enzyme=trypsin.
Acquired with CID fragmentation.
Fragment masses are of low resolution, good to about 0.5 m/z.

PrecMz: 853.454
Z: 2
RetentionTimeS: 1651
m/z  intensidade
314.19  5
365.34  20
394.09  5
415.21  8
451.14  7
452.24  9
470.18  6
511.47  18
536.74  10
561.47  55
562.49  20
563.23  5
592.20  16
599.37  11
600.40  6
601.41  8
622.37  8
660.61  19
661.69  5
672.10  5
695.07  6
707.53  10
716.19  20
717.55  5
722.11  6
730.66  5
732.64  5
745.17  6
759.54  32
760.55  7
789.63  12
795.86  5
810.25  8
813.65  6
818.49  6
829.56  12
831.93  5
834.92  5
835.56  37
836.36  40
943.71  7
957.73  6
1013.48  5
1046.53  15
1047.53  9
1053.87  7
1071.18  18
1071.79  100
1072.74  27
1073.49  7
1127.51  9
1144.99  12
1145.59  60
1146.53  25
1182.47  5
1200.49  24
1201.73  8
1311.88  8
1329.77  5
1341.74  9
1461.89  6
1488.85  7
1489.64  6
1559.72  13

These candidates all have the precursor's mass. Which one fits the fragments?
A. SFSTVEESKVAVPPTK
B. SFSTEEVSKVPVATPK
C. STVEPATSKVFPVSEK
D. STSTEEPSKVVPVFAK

It's D: STSTEEPSKVVPVFAK. b and y ions that find a matching peak: 2 for A, 2 for B, 8 for C and 18 for D.

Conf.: confident
Matched peaks: y3 = 365.34, y10++ = 536.74, y5 = 561.47, y5 13C = 562.49, y6 = 660.61, y6 13C = 661.69, y13++ = 716.19, y7 = 759.54, y7 13C = 760.55, y15++ = 810.25, y9-NH3 = 957.73, b10 = 1046.53, b10 13C = 1047.53, y10-H2O = 1053.87, y10 = 1071.79, y10 13C = 1072.74, b11-H2O = 1127.51, b11 = 1145.59, b11 13C = 1146.53, y11 = 1200.49, y12-H2O = 1311.88, y12 = 1329.77, b13 = 1341.74, b14 = 1488.85, b15 = 1559.72